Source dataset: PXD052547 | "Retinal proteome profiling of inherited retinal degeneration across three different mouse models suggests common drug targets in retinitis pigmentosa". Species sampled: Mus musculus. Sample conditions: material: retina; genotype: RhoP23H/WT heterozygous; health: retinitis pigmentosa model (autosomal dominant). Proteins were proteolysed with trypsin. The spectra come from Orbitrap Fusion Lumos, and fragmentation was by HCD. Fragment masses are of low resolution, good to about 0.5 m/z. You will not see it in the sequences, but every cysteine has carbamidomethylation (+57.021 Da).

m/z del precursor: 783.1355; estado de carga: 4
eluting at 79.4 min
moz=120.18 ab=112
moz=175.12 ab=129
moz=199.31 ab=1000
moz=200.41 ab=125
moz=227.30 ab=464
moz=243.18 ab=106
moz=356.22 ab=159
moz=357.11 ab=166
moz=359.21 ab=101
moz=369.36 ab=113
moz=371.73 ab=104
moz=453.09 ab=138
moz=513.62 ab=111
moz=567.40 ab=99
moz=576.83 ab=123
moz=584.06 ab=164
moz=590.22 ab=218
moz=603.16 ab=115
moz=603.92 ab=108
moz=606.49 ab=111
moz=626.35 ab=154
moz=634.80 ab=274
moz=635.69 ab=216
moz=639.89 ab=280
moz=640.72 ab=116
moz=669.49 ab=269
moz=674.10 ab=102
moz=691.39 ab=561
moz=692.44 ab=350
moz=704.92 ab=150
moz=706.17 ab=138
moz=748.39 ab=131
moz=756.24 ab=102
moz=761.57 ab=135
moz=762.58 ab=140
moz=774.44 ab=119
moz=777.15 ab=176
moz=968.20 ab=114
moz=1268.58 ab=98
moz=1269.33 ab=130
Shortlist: {"LLEMNLMHAPQVADAILGNQMFTHYDR as its M+1 isotope": "80%"}
Precursor neutral mass: 3128.513 Da (M+1 peak)
Peaks accounted for: {"120.18": "F immonium", "175.12": "y1", "199.31": "a2", "227.30": "b2 or y3^2", "356.22": "b3", "453.09": "y3", "590.22": "y4", "606.49": "y9^2", "634.80": "y10^2", "639.89": "b11^2", "691.39": "y5", "968.20": "y25^3", "1268.58": "y10"}